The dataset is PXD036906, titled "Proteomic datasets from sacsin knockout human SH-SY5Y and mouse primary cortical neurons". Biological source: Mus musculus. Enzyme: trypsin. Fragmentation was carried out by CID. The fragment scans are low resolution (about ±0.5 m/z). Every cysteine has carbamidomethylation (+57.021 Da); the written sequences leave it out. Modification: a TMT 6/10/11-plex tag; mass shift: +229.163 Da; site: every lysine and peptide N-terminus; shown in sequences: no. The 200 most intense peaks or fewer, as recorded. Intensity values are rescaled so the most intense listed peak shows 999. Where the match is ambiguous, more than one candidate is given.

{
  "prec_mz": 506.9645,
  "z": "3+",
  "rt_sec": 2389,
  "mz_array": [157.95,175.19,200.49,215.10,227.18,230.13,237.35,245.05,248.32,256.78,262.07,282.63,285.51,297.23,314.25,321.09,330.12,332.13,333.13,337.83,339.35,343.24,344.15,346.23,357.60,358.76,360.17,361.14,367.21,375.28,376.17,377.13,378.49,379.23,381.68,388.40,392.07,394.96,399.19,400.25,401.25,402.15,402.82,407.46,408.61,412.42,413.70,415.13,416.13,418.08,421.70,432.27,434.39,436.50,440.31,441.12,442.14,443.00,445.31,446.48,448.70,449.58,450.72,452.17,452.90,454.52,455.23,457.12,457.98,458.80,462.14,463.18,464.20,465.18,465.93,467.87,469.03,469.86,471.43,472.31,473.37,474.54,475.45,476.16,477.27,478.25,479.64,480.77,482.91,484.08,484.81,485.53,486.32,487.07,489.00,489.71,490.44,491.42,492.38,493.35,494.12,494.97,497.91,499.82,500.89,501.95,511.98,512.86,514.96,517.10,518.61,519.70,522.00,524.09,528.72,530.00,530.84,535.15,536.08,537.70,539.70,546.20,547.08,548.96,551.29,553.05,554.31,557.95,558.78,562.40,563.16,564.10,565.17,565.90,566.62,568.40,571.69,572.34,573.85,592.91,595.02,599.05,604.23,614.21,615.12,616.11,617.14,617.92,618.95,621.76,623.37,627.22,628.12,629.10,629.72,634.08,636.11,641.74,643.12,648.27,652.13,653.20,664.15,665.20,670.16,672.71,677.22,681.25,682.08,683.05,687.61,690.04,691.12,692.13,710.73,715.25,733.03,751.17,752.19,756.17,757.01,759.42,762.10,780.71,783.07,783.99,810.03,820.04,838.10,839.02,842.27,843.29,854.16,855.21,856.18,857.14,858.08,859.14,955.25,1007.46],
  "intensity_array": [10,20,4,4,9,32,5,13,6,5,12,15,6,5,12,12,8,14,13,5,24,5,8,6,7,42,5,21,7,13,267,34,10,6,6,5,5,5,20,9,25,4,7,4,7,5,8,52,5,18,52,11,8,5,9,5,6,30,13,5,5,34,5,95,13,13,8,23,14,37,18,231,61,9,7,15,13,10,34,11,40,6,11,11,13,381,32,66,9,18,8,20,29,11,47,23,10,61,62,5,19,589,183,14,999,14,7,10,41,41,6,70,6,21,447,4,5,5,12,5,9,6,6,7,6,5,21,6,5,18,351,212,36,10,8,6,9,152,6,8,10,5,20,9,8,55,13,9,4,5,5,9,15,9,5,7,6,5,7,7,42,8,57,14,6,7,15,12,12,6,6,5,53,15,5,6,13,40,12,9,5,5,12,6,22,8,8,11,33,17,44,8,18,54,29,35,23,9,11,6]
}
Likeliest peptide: STPTPELTSK
Match confidence: high
Other possibilities: none close
Monoisotopic mass: 1517.8707 Da; Cleavages seen: 5 of 9; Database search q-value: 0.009
Labelled peaks:
y1 376.17
y1 13C 377.13
b6++ 421.70
y6++ 452.17
y2 463.18
y2 13C 464.20
b7++ 478.25
precursor-H2O+++ 500.89
b8++ 528.72
b9-H2O++ 563.16
b9++ 572.34
b4 616.11
b4 13C 617.14
b6 842.27
b6 13C 843.29